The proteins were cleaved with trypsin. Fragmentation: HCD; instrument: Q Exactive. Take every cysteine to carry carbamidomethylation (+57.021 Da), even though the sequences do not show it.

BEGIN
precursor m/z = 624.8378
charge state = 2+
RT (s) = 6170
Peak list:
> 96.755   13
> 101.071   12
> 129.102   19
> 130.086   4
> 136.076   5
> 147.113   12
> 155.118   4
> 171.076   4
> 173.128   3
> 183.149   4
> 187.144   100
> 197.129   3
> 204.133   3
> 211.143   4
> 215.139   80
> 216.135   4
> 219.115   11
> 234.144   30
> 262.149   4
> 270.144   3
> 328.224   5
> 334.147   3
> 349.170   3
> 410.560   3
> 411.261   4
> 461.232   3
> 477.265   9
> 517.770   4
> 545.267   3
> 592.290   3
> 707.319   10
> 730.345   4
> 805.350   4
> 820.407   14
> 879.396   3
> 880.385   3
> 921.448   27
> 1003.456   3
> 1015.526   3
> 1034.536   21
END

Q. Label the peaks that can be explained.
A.
y(1)-H2O 129.102
y(1)-NH3 130.086
y(1) 147.113
a(2) 187.144
b(2)-H2O 197.129
b(2) 215.139
y(2)-H2O 216.135
y(2) 234.144
b(3) 328.224
y(3) 349.170
b(4)-H2O 411.261
y(8)^2+ 461.232
y(4) 477.265
y(9)^2+ 517.770
y(5) 592.290
y(6) 707.319
y(7) 820.407
y(8) 921.448
b(9) 1015.526
y(9) 1034.536

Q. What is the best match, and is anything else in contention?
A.
  TLLTLDDKDSK - 99%

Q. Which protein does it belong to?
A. Small ribosomal subunit protein uS4 (TRIADDRAFT_35517, B3RPS2, Trichoplax adhaerens), residues 56 to 66.

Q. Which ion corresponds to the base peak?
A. m/z: 187.144 | Ion: a(2) | Description: the first 2 residues (TL), charge 1+, minus CO

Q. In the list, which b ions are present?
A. b2, b3 and b9.